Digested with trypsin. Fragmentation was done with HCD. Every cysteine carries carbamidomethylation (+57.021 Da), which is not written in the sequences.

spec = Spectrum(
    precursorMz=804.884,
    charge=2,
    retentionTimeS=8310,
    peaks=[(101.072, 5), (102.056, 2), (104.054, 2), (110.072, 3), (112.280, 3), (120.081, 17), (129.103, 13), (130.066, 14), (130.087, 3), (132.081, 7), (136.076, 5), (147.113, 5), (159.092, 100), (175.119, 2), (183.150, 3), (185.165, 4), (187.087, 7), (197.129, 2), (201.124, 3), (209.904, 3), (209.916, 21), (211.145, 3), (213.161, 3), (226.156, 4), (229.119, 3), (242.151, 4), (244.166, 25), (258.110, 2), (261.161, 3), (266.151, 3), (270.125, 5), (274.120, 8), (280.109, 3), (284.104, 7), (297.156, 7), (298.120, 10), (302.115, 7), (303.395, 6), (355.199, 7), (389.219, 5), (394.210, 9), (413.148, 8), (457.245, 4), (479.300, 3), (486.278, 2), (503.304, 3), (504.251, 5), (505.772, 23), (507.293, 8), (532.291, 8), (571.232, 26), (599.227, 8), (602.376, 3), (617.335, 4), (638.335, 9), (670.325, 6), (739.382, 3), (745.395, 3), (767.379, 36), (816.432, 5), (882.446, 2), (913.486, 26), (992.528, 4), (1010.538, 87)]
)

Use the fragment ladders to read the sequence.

Precursor record: m/z 804.884 | charge 2+ | neutral mass 1607.753 Da.

Reading from the C-terminal end, the y series starts at water plus a proton (19.018):
y1 147.113: +128.095 = K
y2 244.166: +97.053 = P
y4 504.251: +260.085 = perhaps E + M (order unknown)
y5 617.335: +113.084 = L/I
y6 745.395: +128.060 = Q
y7 816.432: +71.037 = A
y8 913.486: +97.054 = P
y9 1010.538: +97.052 = P
From the end of the y ladder to the whole peptide (MH+): 598.22 = an open gap

b ladder as read from the N-terminus, with a proton (1.007) as the base:
b ion 298.120: +297.113 = an open gap
b ion 413.148: +115.028 = D
b ion 599.227: +186.079 = W

The steps fix {297.113}DWPPAQL{260.085}PK, where a mass stands for residues that they leave open. L = Leu or Ile.

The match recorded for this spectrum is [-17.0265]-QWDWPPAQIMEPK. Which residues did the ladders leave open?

297.113: [-17.0265]-QW, 297.111 by calculation
260.085: ME, 260.083 by calculation
The peptide's calculated mass is 1607.744 Da.

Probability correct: 0.99
Annotation: immonium Q = 101.072 | immonium E = 102.056 | immonium M = 104.054 | y1-H2O = 129.103 | y1-NH3 = 130.087 | y1 = 147.113 | immonium W = 159.092 | y2-H2O = 226.156 | QI internal = 242.151 | y2 = 244.166 | PPA internal = 266.151 | a2 = 270.125 | WD-CO internal = 274.120 | b2-H2O = 280.109 | PAQ internal = 297.156 | b2 = 298.120 | WD internal = 302.115 | y3-H2O = 355.199 | PPAQ internal = 394.210 | b3 = 413.148 | y8++ = 457.245 | y4 = 504.251 | y9++ = 505.772 | PPAQI internal = 507.293 | a4 = 571.232 | b4 = 599.227 | y5 = 617.335 | PPAQIM internal = 638.335 | PAQIME internal = 670.325 | y6 = 745.395 | y7 = 816.432 | y8 = 913.486 | y9-H2O = 992.528 | y9 = 1010.538